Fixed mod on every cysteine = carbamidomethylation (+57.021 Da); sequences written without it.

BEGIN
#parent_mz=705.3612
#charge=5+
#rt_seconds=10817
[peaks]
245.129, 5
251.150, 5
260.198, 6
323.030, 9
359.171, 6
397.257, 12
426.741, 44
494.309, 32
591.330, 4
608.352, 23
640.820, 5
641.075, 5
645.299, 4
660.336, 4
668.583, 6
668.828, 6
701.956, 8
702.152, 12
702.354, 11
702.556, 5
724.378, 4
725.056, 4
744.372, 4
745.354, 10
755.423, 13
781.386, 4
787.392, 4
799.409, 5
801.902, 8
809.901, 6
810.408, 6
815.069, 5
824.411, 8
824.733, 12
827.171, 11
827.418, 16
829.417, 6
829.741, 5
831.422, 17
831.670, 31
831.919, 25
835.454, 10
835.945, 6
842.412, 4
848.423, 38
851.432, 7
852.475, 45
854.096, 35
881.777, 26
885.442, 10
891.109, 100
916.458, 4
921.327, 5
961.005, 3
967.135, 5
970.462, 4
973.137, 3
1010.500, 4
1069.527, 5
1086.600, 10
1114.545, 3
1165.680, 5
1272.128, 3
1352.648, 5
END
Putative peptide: SLEERIQEETHHLVEAIREEGGQPFNPHLK - 99%
Mods: none
Chemical formula: C153H240N46O50
Calculated mass: 3521.7651 Da
Intensity explained: 58%
Backbone bonds with an ion: 15 of 29
Protein match: Cytochrome P450 2J5 (Cyp2j5, O54749)
Observed mass: 3521.770 Da
Marked peaks: 245.129 internal PF, 251.150 internal HL, 260.198 y2, 359.171 internal PFN, 397.257 y3, 426.741 y7++, 494.309 y4, 591.330 y5-NH3, 608.352 y5, 701.956 prec-NH3^5, 702.152 prec-NH3^5 M+1, 702.354 prec-NH3^5 M+2, 702.556 prec-NH3^5 M+3, 724.378 b18+++, 745.354 b12++, 755.423 y6, 801.902 b13++, 810.408 b20+++, 829.417 b21+++, 835.454 y7-NH3, 848.423 b22+++, 851.432 b14++, 852.475 y7, 891.109 b23+++, 961.005 y17++, 1010.500 b26+++, 1114.545 b9, 1272.128 b22++, 1352.648 b11

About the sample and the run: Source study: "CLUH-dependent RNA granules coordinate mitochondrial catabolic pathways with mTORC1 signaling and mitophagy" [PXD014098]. Sampled organism(s): Mus musculus. Sample details: material: primary hepatocytes; genotype: liver-specific Cluh knockout. Proteolytic enzyme: trypsin. The fragmentation method was HCD, and the measurements were made on Q Exactive.